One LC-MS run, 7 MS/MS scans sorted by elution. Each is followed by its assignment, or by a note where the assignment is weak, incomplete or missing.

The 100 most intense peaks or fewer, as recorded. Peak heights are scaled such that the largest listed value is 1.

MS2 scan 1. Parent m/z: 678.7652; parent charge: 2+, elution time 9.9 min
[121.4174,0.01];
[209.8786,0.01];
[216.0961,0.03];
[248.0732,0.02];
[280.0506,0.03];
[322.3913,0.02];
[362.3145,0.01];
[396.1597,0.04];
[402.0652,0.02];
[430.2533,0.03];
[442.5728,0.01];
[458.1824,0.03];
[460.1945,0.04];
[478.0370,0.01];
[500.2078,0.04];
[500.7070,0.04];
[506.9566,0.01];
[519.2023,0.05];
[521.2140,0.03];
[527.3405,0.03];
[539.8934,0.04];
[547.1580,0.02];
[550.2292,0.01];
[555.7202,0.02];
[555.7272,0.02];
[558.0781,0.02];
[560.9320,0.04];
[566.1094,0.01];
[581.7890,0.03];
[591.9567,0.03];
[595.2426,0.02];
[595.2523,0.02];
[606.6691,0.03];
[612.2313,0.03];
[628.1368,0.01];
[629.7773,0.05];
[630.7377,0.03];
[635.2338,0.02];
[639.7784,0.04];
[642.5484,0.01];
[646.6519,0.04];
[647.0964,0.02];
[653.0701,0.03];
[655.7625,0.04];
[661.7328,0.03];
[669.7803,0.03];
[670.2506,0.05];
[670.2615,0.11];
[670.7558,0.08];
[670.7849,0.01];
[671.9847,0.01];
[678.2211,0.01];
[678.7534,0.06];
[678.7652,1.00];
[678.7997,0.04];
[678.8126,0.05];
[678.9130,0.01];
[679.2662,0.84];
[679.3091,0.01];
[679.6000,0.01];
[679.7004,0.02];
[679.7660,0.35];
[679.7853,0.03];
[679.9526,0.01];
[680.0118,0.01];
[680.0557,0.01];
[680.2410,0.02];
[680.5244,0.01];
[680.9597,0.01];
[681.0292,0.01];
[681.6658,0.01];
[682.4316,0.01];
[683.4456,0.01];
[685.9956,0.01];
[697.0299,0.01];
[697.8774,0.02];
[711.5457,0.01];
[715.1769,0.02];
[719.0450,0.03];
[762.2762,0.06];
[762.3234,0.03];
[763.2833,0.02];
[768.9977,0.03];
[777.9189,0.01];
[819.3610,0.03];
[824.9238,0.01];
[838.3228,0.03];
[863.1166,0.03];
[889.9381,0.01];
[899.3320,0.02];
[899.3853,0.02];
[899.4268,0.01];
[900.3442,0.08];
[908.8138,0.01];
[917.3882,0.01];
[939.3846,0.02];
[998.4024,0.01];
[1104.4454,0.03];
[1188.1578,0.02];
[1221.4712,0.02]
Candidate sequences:
  NDEVHQDTY(ph)R, probability 0.99
Fragment ions: 458.1824 (b4) | 519.2023 (y3) | 555.7202 (y8-17^2) | 595.2426 (b5) | 629.7773 (prec-98^2) | 670.2506 (prec-17^2) | 670.7558 (prec-17^2 13C) | 762.2762 (y5) | 763.2833 (y5 13C) | 838.3228 (b7) | 899.3320 (y6) | 939.3846 (b8) | 998.4024 (y7)

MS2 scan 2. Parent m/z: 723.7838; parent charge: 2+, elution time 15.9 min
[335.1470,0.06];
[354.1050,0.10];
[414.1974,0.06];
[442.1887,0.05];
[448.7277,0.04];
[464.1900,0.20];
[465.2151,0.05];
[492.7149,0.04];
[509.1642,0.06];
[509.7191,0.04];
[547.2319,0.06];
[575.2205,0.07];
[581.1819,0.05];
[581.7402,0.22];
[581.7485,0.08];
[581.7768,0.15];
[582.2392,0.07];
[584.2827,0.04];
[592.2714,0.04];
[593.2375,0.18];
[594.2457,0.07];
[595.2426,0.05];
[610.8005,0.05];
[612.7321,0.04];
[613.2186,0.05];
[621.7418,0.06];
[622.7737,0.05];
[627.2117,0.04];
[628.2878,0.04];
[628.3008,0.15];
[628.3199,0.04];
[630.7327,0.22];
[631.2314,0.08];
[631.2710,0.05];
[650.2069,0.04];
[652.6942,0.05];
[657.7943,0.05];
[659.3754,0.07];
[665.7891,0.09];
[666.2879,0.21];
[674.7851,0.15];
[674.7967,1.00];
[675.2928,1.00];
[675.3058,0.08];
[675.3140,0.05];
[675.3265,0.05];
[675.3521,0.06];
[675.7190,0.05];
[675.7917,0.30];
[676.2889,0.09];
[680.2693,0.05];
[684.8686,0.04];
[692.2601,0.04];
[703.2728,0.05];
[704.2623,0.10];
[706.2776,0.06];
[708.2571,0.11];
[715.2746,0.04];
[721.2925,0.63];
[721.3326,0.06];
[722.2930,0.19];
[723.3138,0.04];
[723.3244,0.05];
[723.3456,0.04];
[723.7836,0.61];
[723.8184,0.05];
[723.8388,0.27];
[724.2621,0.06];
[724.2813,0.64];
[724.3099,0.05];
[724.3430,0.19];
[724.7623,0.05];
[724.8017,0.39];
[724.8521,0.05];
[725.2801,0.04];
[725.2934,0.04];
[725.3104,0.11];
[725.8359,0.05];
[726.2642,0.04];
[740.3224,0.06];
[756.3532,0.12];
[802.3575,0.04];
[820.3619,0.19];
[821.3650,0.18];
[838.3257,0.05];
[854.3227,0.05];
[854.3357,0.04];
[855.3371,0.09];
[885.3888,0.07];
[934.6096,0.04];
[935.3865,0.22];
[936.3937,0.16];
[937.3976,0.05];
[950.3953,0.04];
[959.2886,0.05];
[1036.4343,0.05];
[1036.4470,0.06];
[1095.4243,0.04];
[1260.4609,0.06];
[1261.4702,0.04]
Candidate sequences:
  SVS(ph)GTDVQEEC(cam)R, probability 0.99
Fragment ions: 335.1470 (y2) | 354.1050 (b3) | 414.1974 (b5-98) | 464.1900 (y3) | 509.7191 (y8-18^2) | 547.2319 (y9^2) | 575.2205 (y4-18) | 581.7402 (y10-98^2) | 582.2392 (y10-98^2 13C) | 593.2375 (y4) | 594.2457 (y4 13C) | 627.2117 (b6) | 628.2878 (b7-98) | 630.7327 (y10^2) | 631.2314 (y10^2 13C) | 631.2710 (y11-98^2) | 674.7967 (prec-98^2) | 675.2928 (prec-98^2 13C) | 680.2693 (y11^2) | 703.2728 (y5-18) | 704.2623 (y5-17) | 708.2571 (b7-18) | 715.2746 (prec-17^2) | 721.2925 (y5) | 722.2930 (y5 13C) | 723.7836 (prec^2) | 726.2642 (b7) | 756.3532 (b8-98) | 802.3575 (y6-18) | 820.3619 (y6) | 821.3650 (y6 13C) | 854.3227 (b8) | 885.3888 (b9-98) | 935.3865 (y7) | 936.3937 (y7 13C) | 937.3976 (y7 13C2) | 1036.4343 (y8) | 1260.4609 (y10) | 1261.4702 (y10 13C)

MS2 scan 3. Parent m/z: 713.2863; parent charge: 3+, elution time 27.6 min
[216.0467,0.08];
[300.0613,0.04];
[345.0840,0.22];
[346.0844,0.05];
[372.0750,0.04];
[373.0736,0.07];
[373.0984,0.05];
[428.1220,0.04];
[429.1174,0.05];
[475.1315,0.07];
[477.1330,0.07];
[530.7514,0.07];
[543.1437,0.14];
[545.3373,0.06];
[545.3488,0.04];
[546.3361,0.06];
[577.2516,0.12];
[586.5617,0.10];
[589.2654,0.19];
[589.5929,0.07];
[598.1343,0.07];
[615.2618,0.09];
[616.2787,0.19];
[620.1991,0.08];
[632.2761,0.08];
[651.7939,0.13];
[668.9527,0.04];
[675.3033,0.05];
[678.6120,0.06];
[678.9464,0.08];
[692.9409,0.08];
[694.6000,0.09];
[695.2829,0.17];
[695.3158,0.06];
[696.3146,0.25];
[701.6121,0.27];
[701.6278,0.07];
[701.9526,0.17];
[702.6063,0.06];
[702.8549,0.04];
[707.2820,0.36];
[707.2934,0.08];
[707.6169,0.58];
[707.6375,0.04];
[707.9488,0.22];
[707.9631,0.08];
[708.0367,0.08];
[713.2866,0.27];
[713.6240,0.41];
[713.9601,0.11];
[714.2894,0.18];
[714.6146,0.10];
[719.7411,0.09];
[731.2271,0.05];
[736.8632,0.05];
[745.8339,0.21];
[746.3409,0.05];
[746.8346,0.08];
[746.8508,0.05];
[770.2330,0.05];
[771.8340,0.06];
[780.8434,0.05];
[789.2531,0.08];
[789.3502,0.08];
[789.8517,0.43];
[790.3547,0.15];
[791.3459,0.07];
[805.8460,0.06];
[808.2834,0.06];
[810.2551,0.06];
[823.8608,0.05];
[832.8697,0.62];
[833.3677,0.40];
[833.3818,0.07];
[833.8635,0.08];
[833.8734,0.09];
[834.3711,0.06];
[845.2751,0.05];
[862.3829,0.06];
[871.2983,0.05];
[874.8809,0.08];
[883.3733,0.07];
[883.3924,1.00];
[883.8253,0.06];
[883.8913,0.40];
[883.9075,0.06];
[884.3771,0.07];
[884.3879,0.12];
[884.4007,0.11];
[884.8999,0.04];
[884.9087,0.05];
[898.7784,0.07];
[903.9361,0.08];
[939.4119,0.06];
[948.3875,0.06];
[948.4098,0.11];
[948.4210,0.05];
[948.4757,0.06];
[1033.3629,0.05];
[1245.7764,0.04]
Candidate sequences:
  Y(ph)ETSSTSAGDRY(ph)DSLLGR, probability 0.90
Fragment ions: 345.0840 (a2) | 346.0844 (a2 13C) | 373.0736 (b2) | 543.1437 (b4-18) | 545.3373 (y5) | 589.2654 (y16^3) | 616.2787 (y10^2) | 632.2761 (y17^3) | 651.7939 (y11^2) | 695.3158 (y12^2) | 707.2820 (prec-18^3) | 707.6169 (prec-17^3) | 707.9488 (prec-17^3 13C) | 713.2866 (prec^3) | 713.6240 (prec^3 13C) | 713.9601 (prec^3 13C2) | 714.2894 (prec^3 13C3) | 731.2271 (b6-18) | 745.8339 (y13^2) | 746.3409 (y13^2 13C) | 780.8434 (y14-17^2) | 789.3502 (y14^2) | 823.8608 (y15-18^2) | 832.8697 (y15^2) | 833.3677 (y15^2 13C) | 833.8635 (y15^2 13C2) | 833.8734 (y15^2 13C2) | 834.3711 (y15^2 13C3) | 874.8809 (y16-17^2) | 883.3924 (y16^2) | 883.8913 (y16^2 13C) | 884.3879 (y16^2 13C2) | 939.4119 (y17-17^2)

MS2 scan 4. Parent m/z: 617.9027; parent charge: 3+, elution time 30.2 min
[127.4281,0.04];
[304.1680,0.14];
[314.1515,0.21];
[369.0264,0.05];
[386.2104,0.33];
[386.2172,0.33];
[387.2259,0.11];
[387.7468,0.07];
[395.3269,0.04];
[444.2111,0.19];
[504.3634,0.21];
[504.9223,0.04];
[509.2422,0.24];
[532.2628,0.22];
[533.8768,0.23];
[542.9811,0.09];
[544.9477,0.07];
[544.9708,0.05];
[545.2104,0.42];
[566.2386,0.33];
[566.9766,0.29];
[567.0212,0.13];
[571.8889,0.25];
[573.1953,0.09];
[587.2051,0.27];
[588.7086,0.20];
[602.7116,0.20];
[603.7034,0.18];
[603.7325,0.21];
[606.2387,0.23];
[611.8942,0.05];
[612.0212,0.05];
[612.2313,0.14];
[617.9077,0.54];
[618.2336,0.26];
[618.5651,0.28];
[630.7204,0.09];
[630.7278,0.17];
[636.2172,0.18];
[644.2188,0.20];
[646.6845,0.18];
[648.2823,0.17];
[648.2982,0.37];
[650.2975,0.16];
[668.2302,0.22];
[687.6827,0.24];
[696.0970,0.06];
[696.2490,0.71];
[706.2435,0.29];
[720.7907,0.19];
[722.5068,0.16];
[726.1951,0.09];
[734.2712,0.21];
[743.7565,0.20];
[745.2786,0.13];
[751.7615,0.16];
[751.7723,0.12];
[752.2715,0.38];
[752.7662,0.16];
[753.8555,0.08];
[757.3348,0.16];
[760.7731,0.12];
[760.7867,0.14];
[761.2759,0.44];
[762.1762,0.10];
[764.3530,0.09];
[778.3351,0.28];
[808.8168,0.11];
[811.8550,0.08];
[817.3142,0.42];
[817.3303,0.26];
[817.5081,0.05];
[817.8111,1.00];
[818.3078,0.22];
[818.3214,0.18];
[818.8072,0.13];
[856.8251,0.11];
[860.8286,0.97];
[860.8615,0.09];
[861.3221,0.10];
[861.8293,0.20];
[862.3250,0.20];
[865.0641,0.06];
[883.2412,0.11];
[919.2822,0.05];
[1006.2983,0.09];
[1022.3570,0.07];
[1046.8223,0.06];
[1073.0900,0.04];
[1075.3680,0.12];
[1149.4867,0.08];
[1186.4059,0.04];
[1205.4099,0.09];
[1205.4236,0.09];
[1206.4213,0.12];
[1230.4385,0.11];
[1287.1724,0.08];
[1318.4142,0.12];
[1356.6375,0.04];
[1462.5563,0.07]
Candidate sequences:
  MSIEY(ph)KY(ph)EMMPNR, probability 0.99
Fragment ions: 304.1680 (a3) | 314.1515 (b3-18) | 386.2172 (y3) | 545.2104 (y11^3) | 573.1953 (internal-SIEY(ph)) | 602.7116 (b8^2) | 611.8942 (prec-18^3) | 612.2313 (prec-17^3) | 617.9077 (prec^3) | 648.2982 (y5) | 668.2302 (b9^2) | 696.2490 (y9^2) | 751.7615 (y10-18^2) | 752.2715 (y10-17^2) | 752.7662 (y10-17^2 13C) | 760.7731 (y10^2) | 808.8168 (y11-17^2) | 817.3142 (y11^2) | 860.8286 (y12^2) | 1075.3680 (b7) | 1186.4059 (b8-18) | 1318.4142 (b9-17)

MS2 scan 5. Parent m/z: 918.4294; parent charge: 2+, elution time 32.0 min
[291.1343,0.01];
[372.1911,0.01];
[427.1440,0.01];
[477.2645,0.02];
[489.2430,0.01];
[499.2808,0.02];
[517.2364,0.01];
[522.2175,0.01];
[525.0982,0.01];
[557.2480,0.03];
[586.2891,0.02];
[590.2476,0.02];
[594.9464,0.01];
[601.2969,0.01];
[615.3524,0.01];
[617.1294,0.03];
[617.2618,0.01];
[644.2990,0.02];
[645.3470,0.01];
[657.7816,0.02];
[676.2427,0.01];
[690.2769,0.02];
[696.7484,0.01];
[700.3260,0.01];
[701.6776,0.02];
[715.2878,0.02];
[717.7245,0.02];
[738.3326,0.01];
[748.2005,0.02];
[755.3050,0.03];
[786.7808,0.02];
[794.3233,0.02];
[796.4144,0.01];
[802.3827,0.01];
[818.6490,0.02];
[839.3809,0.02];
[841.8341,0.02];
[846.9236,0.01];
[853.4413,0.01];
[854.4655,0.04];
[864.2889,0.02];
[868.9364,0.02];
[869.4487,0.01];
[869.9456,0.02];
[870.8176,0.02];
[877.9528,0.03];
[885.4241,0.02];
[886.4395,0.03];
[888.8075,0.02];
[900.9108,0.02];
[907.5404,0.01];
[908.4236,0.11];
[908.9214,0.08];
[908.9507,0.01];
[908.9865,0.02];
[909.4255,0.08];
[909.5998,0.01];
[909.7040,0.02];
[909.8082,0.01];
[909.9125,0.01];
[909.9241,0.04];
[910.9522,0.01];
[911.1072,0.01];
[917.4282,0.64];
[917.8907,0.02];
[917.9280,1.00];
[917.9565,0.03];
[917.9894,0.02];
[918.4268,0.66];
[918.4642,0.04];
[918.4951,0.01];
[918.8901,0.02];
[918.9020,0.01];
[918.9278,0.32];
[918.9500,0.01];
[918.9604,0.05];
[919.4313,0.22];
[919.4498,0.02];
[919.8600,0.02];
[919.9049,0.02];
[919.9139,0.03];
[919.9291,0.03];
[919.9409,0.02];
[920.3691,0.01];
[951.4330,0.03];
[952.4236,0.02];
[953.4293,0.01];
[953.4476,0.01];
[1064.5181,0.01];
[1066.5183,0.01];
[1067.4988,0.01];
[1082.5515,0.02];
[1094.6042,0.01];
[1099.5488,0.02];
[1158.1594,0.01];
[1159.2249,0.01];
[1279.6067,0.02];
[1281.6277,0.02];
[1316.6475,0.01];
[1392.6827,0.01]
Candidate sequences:
  GQEEISGALPVAS(ph)PASSR, probability 0.55
  GQEEISGALPVASPAS(ph)SR, probability 0.20
  GQEEISGALPVASPASS(ph)R, probability 0.15
The fragments leave the site open.
Fragment ions, taking the likeliest candidate: 427.1440 (b4-17) | 557.2480 (b5) | 586.2891 (y6-98) | 644.2990 (b6) | 755.3050 (y7) | 853.4413 (y9-98) | 869.4487 (prec-98^2) | 869.9456 (prec-98^2 13C) | 885.4241 (b9) | 909.9125 (prec-17^2) | 918.4268 (prec^2) | 951.4330 (y9) | 1064.5181 (y10) | 1094.6042 (y12-98) | 1279.6067 (y13) | 1392.6827 (y14)

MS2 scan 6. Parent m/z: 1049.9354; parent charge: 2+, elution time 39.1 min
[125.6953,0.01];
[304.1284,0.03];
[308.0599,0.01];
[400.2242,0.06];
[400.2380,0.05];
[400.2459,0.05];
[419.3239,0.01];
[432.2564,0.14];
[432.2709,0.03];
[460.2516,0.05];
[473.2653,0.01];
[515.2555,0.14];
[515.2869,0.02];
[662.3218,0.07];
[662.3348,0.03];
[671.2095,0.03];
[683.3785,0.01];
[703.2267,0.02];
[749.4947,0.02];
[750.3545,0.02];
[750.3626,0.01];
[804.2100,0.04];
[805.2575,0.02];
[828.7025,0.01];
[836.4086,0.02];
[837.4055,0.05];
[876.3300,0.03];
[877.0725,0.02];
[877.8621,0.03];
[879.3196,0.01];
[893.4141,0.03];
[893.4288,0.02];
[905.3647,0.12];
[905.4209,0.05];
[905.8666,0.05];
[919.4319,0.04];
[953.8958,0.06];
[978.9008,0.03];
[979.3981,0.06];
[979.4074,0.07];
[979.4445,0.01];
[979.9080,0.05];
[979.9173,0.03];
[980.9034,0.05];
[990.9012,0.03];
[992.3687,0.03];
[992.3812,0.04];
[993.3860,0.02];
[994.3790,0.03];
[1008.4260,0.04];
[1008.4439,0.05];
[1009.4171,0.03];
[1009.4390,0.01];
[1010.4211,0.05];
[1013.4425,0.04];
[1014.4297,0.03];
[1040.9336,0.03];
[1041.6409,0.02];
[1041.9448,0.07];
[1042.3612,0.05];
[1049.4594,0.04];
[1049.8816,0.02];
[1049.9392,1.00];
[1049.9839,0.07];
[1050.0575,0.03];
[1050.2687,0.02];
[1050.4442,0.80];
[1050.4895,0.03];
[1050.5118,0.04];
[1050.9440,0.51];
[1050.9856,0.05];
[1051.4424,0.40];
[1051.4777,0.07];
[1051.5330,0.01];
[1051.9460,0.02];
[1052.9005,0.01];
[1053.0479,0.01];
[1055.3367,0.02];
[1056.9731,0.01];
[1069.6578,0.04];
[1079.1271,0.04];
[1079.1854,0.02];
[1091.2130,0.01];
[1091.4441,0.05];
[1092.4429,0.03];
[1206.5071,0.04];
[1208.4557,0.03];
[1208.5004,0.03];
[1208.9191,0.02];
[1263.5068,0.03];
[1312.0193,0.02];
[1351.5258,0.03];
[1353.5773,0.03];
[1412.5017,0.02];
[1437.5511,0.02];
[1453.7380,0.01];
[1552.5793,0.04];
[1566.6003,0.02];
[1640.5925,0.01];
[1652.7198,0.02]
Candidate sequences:
  AAFGISDSY(ph)VDGSSFDPQR, probability 0.85
Fragment ions: 400.2242 (y3) | 432.2564 (a5) | 460.2516 (b5) | 515.2555 (y4) | 662.3218 (b7) | 893.4141 (y8) | 905.3647 (y16^2) | 905.8666 (y16^2 13C) | 978.9008 (y17^2) | 979.3981 (y17^2 13C) | 979.4074 (y17^2 13C) | 979.9080 (y17^2 13C2) | 979.9173 (y17^2 13C2) | 992.3812 (b9) | 993.3860 (b9 13C) | 1008.4439 (y9) | 1009.4390 (y9 13C) | 1014.4297 (y18^2) | 1040.9336 (prec-18^2) | 1049.9392 (prec^2) | 1091.4441 (b10) | 1092.4429 (b10 13C) | 1263.5068 (b12) | 1437.5511 (b14) | 1552.5793 (y13) | 1566.6003 (b15-18)

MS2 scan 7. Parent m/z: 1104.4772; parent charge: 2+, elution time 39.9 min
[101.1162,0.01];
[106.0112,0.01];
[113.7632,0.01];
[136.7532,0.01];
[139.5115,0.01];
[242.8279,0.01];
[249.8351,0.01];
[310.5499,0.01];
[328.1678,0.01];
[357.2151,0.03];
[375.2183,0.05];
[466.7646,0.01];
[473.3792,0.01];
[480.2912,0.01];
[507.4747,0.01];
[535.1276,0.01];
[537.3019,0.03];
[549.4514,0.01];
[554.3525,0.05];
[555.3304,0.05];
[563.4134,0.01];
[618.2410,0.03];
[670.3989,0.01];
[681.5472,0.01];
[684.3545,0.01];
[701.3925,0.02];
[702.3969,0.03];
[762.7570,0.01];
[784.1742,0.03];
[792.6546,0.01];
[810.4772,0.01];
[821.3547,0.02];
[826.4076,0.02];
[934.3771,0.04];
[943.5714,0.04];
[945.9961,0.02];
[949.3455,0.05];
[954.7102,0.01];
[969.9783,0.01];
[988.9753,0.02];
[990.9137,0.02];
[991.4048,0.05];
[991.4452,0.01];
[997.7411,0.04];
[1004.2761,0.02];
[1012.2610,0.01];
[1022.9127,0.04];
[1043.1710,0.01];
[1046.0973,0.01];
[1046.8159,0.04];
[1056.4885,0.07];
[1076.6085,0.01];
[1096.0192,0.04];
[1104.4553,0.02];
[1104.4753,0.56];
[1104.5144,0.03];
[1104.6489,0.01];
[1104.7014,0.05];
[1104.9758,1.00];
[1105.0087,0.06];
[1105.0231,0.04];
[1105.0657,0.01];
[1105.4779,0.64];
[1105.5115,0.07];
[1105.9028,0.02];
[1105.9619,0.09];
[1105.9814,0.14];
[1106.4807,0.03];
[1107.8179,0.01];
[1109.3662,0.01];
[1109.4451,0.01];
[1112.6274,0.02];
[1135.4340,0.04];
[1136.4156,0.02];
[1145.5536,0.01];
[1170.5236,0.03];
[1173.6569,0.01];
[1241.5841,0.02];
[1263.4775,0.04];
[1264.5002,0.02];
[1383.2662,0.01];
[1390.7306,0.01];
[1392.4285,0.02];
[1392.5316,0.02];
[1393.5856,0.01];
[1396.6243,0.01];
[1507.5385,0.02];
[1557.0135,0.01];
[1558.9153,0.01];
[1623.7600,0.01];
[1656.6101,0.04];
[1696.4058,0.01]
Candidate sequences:
  VQLNVFDEQGEEDSY(ph)DLK, probability 0.90
Fragment ions: 357.2151 (y3-18) | 375.2183 (y3) | 537.3019 (b5-17) | 701.3925 (b6) | 934.3771 (y15^2) | 949.3455 (y7) | 990.9137 (y16^2) | 1056.4885 (b9-17) | 1104.4753 (prec^2) | 1135.4340 (y9) | 1241.5841 (b11-18) | 1263.4775 (y10) | 1392.5316 (y11) | 1507.5385 (y12)

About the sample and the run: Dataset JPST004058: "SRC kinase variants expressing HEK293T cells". Sample species: Homo sapiens. Sample details: strain: HEK293T; material: cell lysate; extract: TiO2 phosphopeptide enrichment. Proteins were cut into peptides with trypsin.